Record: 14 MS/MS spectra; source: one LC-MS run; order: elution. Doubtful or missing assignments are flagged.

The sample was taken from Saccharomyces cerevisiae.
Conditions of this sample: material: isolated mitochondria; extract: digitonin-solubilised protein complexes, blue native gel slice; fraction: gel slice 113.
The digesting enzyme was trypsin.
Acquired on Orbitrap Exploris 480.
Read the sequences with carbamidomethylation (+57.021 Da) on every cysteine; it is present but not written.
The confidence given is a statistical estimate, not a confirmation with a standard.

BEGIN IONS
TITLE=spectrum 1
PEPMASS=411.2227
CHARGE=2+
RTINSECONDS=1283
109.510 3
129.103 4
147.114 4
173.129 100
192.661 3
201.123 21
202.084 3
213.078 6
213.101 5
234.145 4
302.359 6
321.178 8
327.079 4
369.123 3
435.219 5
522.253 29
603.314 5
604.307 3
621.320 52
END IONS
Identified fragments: 129.103 y1-H2O | 147.114 y1 | 173.129 a2 | 201.123 b2 | 202.084 internal SN | 234.145 y2 | 321.178 y3 | 435.219 y4 | 522.253 y5 | 603.314 y6-H2O | 621.320 y6
What it could be:
* SLVSNSSK, probability 99%
Modified residues: none; Formula: C33H60N10O14

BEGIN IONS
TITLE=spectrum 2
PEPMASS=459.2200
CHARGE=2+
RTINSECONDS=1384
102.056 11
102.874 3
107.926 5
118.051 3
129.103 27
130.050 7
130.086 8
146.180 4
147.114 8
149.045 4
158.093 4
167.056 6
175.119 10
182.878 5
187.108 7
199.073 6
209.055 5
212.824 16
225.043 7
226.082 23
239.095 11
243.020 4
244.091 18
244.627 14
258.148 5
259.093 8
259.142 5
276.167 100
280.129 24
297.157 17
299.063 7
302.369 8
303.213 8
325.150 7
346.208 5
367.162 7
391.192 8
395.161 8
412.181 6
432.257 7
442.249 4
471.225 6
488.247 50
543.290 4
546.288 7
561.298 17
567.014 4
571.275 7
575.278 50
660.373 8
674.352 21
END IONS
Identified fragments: 102.056 a1 | 158.093 y1-NH3 | 175.119 y1 | 187.108 internal VS | 226.082 b2-H2O | 244.091 b2 | 244.627 y4²⁺ | 259.142 y2-NH3 | 276.167 y2 | 325.150 b3-H2O | 391.192 y3 | 412.181 b4-H2O | 471.225 y4-NH3 | 488.247 y4 | 575.278 y5 | 674.352 y6
What it could be:
* ENVSPDTR, probability 99%
Modified residues: none; Formula: C36H60N12O16

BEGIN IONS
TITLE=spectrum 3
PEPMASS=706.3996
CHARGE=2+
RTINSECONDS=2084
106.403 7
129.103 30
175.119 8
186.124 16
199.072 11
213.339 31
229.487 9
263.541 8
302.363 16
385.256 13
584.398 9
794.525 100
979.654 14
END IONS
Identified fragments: 175.119 y1 | 186.124 internal GK | 199.072 b2-H2O | 385.256 y3 | 794.525 y7 | 979.654 y9
What it could be:
* [Acetyl]-SSESGKPIAKPIR, probability 90%
Modified residues: acetylation on the N-terminus; Formula: C61H106N18O20

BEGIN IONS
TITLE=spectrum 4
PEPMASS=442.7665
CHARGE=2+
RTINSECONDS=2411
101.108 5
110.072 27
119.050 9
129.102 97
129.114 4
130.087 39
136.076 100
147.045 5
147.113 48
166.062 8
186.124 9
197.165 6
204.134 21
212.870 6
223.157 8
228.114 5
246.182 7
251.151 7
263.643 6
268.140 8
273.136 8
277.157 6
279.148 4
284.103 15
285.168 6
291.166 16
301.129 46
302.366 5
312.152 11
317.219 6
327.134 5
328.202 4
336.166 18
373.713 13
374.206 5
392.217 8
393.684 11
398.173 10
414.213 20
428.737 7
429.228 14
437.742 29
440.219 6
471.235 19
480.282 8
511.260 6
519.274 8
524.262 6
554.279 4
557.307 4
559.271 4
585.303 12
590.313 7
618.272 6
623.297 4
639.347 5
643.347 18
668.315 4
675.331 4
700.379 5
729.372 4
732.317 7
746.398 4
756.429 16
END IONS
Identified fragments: 101.108 a1 | 129.102 y1-H2O | 130.087 y1-NH3 | 136.076 Imm-Y | 147.113 y1 | 246.182 y2 | 317.219 y3 | 398.173 internal YYA | 440.219 internal LYY | 480.282 y4 | 639.347 b5 | 643.347 y5 | 756.429 y6
What it could be:
* KLYYAVK, probability 99%
Modified residues: none; Formula: C44H69N9O10

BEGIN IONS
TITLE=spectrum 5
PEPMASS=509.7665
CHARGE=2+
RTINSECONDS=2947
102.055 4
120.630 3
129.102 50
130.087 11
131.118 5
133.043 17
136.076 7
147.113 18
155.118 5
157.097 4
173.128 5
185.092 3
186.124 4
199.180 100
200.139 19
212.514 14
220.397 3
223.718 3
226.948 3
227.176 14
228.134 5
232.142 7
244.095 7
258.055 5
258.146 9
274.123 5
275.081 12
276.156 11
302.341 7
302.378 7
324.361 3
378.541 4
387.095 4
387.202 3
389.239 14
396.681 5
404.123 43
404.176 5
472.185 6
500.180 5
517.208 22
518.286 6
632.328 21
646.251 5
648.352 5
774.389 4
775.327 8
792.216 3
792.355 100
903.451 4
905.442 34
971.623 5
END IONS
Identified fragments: 102.055 Imm-E | 129.102 y1-H2O | 130.087 y1-NH3 | 133.043 Imm-C(cam) | 147.113 y1 | 199.180 a2 | 227.176 b2 | 244.095 internal NE | 258.146 y2-H2O | 274.123 internal LC | 275.081 internal CN | 276.156 y2 | 387.202 b3 | 389.239 y3 | 396.681 y6²⁺ | 404.123 internal CNE | 517.208 internal LCNE | 518.286 y4 | 632.328 y5 | 775.327 y6-NH3 | 792.355 y6 | 905.442 y7
What it could be:
* LLCNEIEK, probability 99%
Modified residues: only the fixed ones; Formula: C43H75N11O15S

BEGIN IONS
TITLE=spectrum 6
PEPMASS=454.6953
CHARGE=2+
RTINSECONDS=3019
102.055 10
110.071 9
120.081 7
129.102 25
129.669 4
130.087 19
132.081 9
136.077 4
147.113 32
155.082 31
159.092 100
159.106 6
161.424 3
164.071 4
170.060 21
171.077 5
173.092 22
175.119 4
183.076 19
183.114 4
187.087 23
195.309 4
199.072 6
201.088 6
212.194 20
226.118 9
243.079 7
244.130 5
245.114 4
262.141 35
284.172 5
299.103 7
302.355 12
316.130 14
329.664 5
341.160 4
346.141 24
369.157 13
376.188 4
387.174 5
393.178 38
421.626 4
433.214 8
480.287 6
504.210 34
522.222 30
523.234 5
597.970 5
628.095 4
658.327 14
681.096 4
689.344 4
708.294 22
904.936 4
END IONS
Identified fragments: 102.055 a1 | 129.102 y1-H2O | 130.087 y1-NH3 | 147.113 y1 | 159.092 Imm-W | 173.092 a2 | 183.076 b2-H2O | 201.088 b2 | 244.130 y2-H2O | 245.114 y2-NH3 | 262.141 y2 | 316.130 internal WE | 346.141 y5-NH3²⁺ | 369.157 b3-H2O | 393.178 y3 | 504.210 y4-H2O | 522.222 y4 | 708.294 y5
What it could be:
* EAWEMDK, probability 99%
Modified residues: none; Formula: C39H57N9O14S

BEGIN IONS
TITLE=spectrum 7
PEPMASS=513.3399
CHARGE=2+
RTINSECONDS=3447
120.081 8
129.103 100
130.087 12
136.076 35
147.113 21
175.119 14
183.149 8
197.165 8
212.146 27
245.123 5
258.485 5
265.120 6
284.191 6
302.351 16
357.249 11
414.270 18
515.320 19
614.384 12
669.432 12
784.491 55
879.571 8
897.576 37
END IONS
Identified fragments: 129.103 y1-H2O | 130.087 y1-NH3 | 147.113 y1 | 357.249 y3 | 414.270 y4 | 515.320 y5 | 614.384 y6 | 669.432 b7 | 784.491 y8 | 879.571 b9 | 897.576 y9
What it could be:
* KLGLVTGPIK, probability 99%
Modified residues: none; Formula: C48H88N12O12

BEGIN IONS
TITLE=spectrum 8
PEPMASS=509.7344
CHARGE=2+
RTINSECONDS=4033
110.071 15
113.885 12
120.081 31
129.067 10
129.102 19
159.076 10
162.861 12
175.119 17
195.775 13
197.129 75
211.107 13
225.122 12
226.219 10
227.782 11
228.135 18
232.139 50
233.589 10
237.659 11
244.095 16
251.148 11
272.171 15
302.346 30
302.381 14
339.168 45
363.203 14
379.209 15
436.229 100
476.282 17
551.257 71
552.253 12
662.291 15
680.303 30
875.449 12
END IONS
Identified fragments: 120.081 Imm-F | 175.119 y1 | 197.129 a2 | 225.122 b2 | 228.135 internal LN | 232.139 y2 | 244.095 internal NE | 339.168 b3 | 379.209 y3 | 436.229 y4 | 551.257 y5 | 662.291 y6-H2O | 680.303 y6
What it could be:
* [Gln->pyro-Glu]-QLNEDGFGR, probability 99%
Modified residues: cyclisation to pyroglutamate on the N-terminus; Formula: C43H63N13O16

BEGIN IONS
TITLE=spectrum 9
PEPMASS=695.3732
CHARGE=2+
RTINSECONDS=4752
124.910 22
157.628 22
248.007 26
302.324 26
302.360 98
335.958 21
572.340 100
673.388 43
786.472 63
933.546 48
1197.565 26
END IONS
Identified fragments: 572.340 y5 | 673.388 y6 | 786.472 y7 | 933.546 y8
What it could be:
* GDVNAFLTPQSIK, probability 90%
Modified residues: none; Formula: C62H100N16O20

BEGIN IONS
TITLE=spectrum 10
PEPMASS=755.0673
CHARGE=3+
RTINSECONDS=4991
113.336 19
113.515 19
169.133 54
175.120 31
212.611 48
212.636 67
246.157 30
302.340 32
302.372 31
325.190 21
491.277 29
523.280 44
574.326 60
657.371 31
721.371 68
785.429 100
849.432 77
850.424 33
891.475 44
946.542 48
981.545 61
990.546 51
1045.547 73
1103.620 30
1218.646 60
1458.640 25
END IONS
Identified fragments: 175.120 y1 | 246.157 y2 | 325.190 internal PVQ | 491.277 y9-CH4SO²⁺ | 523.280 y9²⁺ | 574.326 y5 | 657.371 y6-CH4SO | 721.371 b7 | 785.429 y7-CH4SO | 849.432 y7 | 891.475 b9 | 990.546 b10 | 1045.547 y9 | 1103.620 b11 | 1218.646 b12
What it could be:
* NGTPLHTLGVIDPVQM[Oxidation]SQLAR, probability 90%
Modified residues: oxidation on M16; Formula: C97H163N29O31S

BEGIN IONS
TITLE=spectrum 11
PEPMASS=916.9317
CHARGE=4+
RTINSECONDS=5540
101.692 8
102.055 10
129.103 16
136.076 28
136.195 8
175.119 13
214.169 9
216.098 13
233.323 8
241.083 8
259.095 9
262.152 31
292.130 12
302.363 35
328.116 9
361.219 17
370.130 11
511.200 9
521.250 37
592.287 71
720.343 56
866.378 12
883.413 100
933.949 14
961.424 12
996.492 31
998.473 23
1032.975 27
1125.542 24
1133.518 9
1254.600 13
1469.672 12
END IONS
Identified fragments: 102.055 Imm-E | 136.076 Imm-Y | 175.119 y1 | 216.098 internal SQ | 241.083 internal EE-H2O | 259.095 internal EE | 262.152 y2 | 292.130 internal YQ | 361.219 y3 | 521.250 y4 | 592.287 y5 | 720.343 y6 | 866.378 y7-NH3 | 883.413 y7 | 933.949 b16²⁺ | 961.424 b8 | 996.492 y8 | 998.473 b17²⁺ | 1032.975 b18-H2O²⁺ | 1125.542 y9 | 1133.518 b20-NH3²⁺ | 1254.600 y10 | 1469.672 y12
What it could be:
* LKDIM[Oxidation]NDDKTIDYEGVESLSQEELYQACVSR, probability 90%
Modified residues: oxidation on M5; Formula: C154H246N40O59S2

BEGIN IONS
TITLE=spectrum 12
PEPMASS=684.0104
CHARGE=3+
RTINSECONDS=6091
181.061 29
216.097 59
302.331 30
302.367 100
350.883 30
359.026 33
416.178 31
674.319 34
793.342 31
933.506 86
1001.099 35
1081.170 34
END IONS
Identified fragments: 216.097 b2 | 793.342 b7 | 933.506 y9
What it could be:
* SQLDAYDPNLPGTGVFDLK, probability 60%

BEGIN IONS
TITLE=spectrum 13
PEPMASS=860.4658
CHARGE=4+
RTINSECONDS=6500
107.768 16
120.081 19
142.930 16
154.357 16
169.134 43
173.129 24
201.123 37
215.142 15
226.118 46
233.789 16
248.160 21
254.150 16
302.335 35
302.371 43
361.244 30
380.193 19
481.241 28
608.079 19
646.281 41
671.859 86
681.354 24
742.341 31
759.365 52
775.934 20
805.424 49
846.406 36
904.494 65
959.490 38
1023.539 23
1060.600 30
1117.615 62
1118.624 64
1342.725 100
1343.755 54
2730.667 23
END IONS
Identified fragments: 120.081 Imm-F | 173.129 a2 | 201.123 b2 | 226.118 internal PQ | 248.160 y2 | 254.150 internal PVG | 361.244 y3 | 646.281 internal PTDFNA | 671.859 y13²⁺ | 805.424 y7 | 846.406 b8 | 904.494 y8 | 959.490 b9 | 1060.600 y10 | 1117.615 y11 | 1118.624 y11 13C | 1342.725 y13
What it could be:
* VTPTDFNALPVGSGTLSVLLNPQGGVVDDTIITK, probability 90%
Modified residues: none; Formula: C153H252N38O51

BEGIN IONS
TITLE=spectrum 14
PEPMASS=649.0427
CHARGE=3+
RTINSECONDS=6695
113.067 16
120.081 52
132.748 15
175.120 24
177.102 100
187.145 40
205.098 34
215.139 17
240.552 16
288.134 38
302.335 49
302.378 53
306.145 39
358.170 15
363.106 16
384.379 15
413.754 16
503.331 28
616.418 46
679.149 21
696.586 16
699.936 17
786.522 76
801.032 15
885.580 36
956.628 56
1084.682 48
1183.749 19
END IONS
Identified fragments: 120.081 Imm-F | 175.120 y1 | 177.102 a2 | 187.145 internal TL-CO | 205.098 b2 | 215.139 internal TL | 288.134 b3-H2O | 306.145 b3 | 503.331 y4 | 616.418 y5 | 786.522 y7 | 885.580 y8 | 956.628 y9 | 1084.682 y10 | 1183.749 y11
What it could be:
* GFTLEDVVQAVGILSLKR, probability 99%
Modified residues: none; Formula: C88H149N23O26